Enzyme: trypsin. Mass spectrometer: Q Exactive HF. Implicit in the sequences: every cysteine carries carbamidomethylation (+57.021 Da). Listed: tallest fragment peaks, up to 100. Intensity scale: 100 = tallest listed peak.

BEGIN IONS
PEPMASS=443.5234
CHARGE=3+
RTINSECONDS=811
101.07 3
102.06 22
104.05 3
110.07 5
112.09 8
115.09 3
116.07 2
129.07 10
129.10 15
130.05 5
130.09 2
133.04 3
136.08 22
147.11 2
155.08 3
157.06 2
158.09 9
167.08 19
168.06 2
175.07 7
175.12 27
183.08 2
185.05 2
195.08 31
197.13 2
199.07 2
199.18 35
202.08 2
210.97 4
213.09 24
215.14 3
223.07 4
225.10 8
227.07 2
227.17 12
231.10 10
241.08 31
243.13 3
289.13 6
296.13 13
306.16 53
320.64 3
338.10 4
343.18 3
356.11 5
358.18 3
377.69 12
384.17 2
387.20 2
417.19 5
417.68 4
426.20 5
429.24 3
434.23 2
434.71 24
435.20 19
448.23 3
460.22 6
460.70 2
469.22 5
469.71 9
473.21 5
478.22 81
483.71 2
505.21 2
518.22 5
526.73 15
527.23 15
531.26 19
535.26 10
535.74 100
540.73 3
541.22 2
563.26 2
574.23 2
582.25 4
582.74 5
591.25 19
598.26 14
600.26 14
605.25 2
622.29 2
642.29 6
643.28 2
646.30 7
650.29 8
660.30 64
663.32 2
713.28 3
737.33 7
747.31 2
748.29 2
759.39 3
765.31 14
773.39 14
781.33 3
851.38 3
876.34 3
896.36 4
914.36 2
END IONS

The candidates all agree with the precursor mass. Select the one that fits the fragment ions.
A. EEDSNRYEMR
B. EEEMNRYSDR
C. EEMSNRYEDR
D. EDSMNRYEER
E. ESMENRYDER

Best fit: A
Compare the matched b and y ions: 9 for A, 3 for B, 5 for C, 3 for D and 4 for E.

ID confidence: 99%
What each peak is: 175.12 y1; 306.16 y2; 435.20 y3; 598.26 y4; 377.69 y5^2; 434.71 y6^2; 478.22 y7^2; 535.74 y8^2; 600.26 y9^2; 158.09 y1-17; 289.13 y2-17; 417.19 y3-18; 851.38 y6-17; 426.20 y6-17^2; 469.22 y7-18^2; 469.71 y7-17^2; 526.73 y8-18^2; 527.23 y8-17^2; 591.25 y9-18^2; 241.08 b2-18; 356.11 b3-18; 713.28 b6-18; 876.34 b7-18; 102.06 a1; 231.10 a2; 202.08 internal SN; 358.18 internal SNR; 473.21 internal DSNR; 563.26 internal NRYE; 104.05 imm M; 112.09 imm R-17; 136.08 imm Y